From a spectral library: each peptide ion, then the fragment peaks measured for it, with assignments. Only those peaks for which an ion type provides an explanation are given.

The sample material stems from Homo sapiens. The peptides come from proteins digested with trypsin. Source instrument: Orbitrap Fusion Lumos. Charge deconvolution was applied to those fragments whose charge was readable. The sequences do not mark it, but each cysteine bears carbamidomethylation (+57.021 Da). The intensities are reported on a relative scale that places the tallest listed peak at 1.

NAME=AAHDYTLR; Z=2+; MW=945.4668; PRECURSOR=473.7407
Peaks
110.071=0.13 (Imm-H)
115.087=0.03 (a2)
175.119=0.10 (y1)
209.103=0.03 (internal AH)
253.093=0.07 (internal HD)
262.129=0.04 (b3-H2O)
280.139=0.07 (b3)
395.167=0.03 (b4)
416.157=0.09 (internal HDY)
552.314=0.18 (y4)
667.340=0.46 (y5)
804.398=1.00 (y6)
875.436=0.18 (y7)
Confidence: confident, 99%